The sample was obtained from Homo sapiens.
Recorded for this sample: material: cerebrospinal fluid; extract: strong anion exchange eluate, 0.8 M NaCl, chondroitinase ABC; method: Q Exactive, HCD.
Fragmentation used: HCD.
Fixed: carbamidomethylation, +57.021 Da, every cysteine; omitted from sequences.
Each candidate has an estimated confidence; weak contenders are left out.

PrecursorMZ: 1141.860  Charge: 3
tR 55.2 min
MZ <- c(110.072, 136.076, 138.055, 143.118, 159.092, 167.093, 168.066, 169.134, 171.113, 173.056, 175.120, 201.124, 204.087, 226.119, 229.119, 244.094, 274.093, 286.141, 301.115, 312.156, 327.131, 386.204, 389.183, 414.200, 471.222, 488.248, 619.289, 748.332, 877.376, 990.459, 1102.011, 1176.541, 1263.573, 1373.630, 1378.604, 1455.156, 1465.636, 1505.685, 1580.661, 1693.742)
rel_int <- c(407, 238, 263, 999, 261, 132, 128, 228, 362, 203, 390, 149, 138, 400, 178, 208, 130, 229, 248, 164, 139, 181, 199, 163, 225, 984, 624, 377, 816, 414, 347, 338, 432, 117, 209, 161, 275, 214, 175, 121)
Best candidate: GLDGATYDLEGHPQYLLDSN(deam)SWIEEMPSER, probability 99%
Mods: deamidation on N20
Molecular formula: C149H219N37O54S
Backbone bonds with an ion: 17 of 29
Residues the ladder does not order: G1-L2, G4-A5, D8-L16, P27-E29
Assigned peaks: 110.07 -> immonium H, 136.08 -> immonium Y, 143.12 -> a2, 159.09 -> immonium W, 171.11 -> b2, 173.06 -> DG internal, 175.12 -> y1, 201.12 -> LD-CO internal, 226.12 -> PQ internal, 229.12 -> LD internal, 244.09 -> DGA internal, 286.14 -> b3, 386.20 -> a5, 389.18 -> PQY internal, 414.20 -> b5, 471.22 -> y4-NH3, 488.25 -> y4, 619.29 -> y5, 748.33 -> y6, 877.38 -> y7, 990.46 -> y8, 1176.54 -> y9, 1263.57 -> y10, 1373.63 -> y23++, 1378.60 -> y11, 1455.16 -> y24++, 1465.64 -> y12, 1505.69 -> y25++, 1580.66 -> y13, 1693.74 -> y14